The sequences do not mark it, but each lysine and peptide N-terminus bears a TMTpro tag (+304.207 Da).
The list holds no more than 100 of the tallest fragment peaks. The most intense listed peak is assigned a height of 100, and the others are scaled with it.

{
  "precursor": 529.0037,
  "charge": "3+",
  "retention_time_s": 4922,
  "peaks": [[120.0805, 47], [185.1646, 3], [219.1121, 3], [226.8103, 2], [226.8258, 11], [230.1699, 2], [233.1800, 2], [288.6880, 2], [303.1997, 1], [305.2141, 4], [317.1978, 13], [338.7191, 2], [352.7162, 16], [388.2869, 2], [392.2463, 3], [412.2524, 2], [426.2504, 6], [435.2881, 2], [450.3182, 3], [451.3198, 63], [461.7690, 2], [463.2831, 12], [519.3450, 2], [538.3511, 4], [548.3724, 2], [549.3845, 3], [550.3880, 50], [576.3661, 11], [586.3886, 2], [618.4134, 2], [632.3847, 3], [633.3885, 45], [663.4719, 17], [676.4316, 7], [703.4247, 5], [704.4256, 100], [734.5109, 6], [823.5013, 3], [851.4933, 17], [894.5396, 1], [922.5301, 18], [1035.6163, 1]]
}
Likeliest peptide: SAIGAFALVK
Probability correct: 0.99
Mods: only the fixed ones; Theoretical neutral mass: 1583.9896 Da; Matched intensity: 82%; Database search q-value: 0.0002; Observed mass: 1583.989 Da
Interpreted peaks:
* 704.4256 = b5
* 451.3198 = y1
* 550.3880 = y2
* 120.0805 = imm F
* 633.3885 = b4
* 922.5301 = b7
* 663.4719 = y3
* 851.4933 = b6
* 463.2831 = b2
* 576.3661 = b3
* 676.4316 = a5
* 734.5109 = y4
* 305.2141 = cleaved tag
* 392.2463 = b1
* 823.5013 = a6
* 219.1121 = internal-AF
* 548.3724 = a3
* 435.2881 = a2
* 1035.6163 = b8
* 894.5396 = a7

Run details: Cleaved with trypsin. Instrument for these spectra: Orbitrap Fusion Lumos.